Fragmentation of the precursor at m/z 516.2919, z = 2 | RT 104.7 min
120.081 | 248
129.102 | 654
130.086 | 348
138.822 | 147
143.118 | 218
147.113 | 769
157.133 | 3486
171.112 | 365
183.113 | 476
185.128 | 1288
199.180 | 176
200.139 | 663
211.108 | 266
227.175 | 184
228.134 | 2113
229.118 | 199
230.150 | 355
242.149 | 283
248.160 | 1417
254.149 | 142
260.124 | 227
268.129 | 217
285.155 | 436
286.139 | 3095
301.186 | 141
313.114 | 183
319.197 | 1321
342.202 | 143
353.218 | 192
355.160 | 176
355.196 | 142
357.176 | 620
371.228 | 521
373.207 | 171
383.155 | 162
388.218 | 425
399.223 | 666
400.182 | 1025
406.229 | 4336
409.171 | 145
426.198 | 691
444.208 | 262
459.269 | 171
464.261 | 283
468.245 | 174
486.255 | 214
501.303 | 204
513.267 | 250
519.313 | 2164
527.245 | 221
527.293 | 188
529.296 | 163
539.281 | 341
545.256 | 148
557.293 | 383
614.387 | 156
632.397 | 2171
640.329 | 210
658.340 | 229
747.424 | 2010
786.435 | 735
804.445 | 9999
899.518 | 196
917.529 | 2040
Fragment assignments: 804.445: y8, 406.229: y4, 286.139: LGD internal, 632.397: y6, 519.313: y5, 228.134: b2, 917.529: y9, 747.424: y7, 248.160: y2, 319.197: y3, 400.182: b4, 147.113: y1, 786.435: y8-H2O, 399.223: LGDL internal, 200.139: a2, 129.102: y1-H2O, 285.155: b3, 388.218: y4-H2O, 171.112: LG internal, 230.150: y2-H2O, 130.086: y1-NH3, 513.267: b5, 260.124: SAT internal, 143.118: LG-CO internal, 501.303: y5-H2O, 229.118: DL internal, 899.518: y9-H2O, 227.175: LI internal, 199.180: LI-CO internal, 373.207: ISAT internal, 459.269: y9²⁺, 614.387: y6-H2O, 342.202: DLI internal, 301.186: y3-H2O
Match: [+43.0058]-ALGDLISATK
Confidence in the match: medium

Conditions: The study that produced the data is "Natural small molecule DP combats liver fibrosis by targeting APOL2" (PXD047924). Species of origin: Homo sapiens. Sample conditions: strain: LX-2; material: hepatic stellate cells (live-cell labeling); comparison: 20 µM DP-PT probe versus 20 µM DP-PT probe plus 100 µM DP. The protease used was trypsin. Setup: Q Exactive, HCD.